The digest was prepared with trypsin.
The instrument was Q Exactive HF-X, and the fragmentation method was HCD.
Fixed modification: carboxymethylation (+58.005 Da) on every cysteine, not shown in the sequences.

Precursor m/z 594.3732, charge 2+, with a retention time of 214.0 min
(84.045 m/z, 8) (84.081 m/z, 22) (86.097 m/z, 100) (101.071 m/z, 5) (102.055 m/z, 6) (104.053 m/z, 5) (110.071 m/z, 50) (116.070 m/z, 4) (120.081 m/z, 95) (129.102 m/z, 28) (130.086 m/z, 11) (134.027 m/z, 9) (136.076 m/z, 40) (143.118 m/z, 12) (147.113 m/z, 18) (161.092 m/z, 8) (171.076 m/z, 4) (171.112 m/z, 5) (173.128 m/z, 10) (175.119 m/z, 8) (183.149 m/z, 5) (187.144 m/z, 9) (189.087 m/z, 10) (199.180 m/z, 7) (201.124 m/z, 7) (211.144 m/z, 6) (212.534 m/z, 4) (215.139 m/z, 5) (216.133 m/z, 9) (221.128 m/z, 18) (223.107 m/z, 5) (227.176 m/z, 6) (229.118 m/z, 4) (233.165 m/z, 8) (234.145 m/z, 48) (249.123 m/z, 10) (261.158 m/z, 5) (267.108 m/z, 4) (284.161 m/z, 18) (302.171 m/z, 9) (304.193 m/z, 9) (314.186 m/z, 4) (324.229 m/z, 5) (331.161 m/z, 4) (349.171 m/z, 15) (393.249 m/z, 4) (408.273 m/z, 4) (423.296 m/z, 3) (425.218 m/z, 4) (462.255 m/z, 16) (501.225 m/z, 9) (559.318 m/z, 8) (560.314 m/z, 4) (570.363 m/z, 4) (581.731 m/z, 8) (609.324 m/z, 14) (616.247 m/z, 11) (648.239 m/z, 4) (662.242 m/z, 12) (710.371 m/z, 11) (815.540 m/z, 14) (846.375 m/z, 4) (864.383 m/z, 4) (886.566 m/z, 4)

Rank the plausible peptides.
TSLAPIIVFVK
Estimated confidence: high

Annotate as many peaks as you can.
immonium K-NH3 at 84.081; immonium L/I at 86.097; immonium F at 120.081; y1-H2O at 129.102; y1-NH3 at 130.086; y1 at 147.113; a2 at 161.092; b2-H2O at 171.076; b2 at 189.087; b3-H2O at 284.161; b3 at 302.171; internal-PII at 324.229; y3 at 393.249; y7^2+ at 408.273; internal-PIIV at 423.296; internal-PIIVF at 570.363; y7 at 815.540; y8 at 886.566

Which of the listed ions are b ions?
b2 and b3.

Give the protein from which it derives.
Voltage-dependent L-type calcium channel subunit beta-3 (Cacnb3, P54285, Mus musculus), residues 283 to 293 (not unique: other genes encoding it, 1).